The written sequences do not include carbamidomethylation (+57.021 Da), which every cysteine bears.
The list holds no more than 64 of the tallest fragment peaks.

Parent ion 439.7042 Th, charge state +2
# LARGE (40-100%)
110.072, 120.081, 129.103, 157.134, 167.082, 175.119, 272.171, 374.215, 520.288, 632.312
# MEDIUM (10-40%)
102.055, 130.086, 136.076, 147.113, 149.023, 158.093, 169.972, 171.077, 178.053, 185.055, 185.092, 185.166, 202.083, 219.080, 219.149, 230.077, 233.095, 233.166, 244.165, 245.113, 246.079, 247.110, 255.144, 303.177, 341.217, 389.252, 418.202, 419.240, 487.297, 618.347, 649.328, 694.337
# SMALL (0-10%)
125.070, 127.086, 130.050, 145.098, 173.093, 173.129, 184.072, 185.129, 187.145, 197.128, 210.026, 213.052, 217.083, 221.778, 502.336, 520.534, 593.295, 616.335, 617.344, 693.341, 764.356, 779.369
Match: NDETFPR
Confidence in the match: firm
Mods: none; Elemental formula: C37H55N11O14; Backbone bonds with an ion: 6 of 6; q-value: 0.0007; Neutral mass: 877.394 Da; Order not fixed by the main ion series: none
Matched peaks: 102.055 is imm(E) | 120.081 is imm(F) | 158.093 is y1-NH3 | 175.119 is y1 | 202.083 is a2 | 213.052 is b2-NH3 | 230.077 is b2 | 255.144 is y2-NH3 | 272.171 is y2 | 419.240 is y3 | 520.288 is y4 | 649.328 is y5 | 764.356 is y6

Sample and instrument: The digestion used trypsin. Spectra were acquired on Orbitrap Fusion. The software merged each recognised isotope cluster into one peak at charge 1.